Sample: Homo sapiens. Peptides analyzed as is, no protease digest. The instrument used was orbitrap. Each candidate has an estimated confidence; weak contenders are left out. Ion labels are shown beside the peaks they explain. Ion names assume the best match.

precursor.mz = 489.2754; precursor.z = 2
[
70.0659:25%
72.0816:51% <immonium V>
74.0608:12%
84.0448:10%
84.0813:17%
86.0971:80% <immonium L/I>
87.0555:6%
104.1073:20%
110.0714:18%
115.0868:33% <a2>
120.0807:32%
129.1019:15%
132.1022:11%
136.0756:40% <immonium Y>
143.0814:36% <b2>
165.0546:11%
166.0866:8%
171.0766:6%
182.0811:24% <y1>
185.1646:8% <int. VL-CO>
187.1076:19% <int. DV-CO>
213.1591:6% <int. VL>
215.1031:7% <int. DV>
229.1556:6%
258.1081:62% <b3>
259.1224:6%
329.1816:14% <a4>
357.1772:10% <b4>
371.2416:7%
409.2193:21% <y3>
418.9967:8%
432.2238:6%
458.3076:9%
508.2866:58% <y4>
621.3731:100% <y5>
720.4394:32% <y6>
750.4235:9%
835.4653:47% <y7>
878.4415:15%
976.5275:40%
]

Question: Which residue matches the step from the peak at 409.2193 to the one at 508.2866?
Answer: The peaks are 99.0673 apart, matching valine (V) with residue mass 99.0684.

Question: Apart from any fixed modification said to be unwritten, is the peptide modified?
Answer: No, nothing to report.

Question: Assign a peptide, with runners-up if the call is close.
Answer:
1. AADVLVARY (secure, 99%)

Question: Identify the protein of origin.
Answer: Tether containing UBX domain for GLUT4 (ASPSCR1, Q9BZE9), residues 485 to 493.